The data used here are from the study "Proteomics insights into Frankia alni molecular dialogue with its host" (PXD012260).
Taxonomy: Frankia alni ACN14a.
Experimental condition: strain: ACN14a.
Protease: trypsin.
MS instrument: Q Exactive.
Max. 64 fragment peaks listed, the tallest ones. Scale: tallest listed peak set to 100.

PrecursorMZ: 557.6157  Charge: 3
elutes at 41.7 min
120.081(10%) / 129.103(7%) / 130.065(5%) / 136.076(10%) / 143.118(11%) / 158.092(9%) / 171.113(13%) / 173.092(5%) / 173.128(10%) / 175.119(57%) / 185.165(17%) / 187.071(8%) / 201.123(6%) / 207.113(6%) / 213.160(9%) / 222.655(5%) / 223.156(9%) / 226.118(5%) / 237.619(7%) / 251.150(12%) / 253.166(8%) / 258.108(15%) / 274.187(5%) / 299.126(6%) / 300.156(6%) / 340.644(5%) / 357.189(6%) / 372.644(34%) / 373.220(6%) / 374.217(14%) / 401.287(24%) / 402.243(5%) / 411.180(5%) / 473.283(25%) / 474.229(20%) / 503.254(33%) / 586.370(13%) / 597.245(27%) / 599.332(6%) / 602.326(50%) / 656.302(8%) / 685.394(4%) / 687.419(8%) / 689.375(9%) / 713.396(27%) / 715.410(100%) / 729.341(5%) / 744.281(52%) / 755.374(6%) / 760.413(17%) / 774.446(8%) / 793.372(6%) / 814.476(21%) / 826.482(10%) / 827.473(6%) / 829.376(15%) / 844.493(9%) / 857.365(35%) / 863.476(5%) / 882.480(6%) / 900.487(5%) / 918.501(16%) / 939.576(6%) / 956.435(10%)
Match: HLC(+57.02)ADM(+15.99)LVLVEQAR 0.99
Precursor mass error: -1.6 ppm
Backbone bonds with an ion: 10 of 13
Taxon: Frankia alni
Precursor neutral mass: 1669.825 Da
Residues whose order the peaks leave open: H1-L2, A4-D5, Q12-A13
Fragment matches: 158.09 [y1-NH3], 175.12 [y1], 185.17 [int. LV-CO], 187.07 [int. AD], 213.16 [int. LV], 223.16 [a2], 251.15 [b2], 258.11 [int. EQ], 299.13 [b5²⁺], 357.19 [y3-NH3], 372.64 [b6²⁺], 374.22 [y3], 411.18 [b3], 503.25 [y4], 597.25 [b5], 602.33 [y5], 715.41 [y6], 744.28 [b6], 814.48 [y7], 857.37 [b7], 956.44 [b8]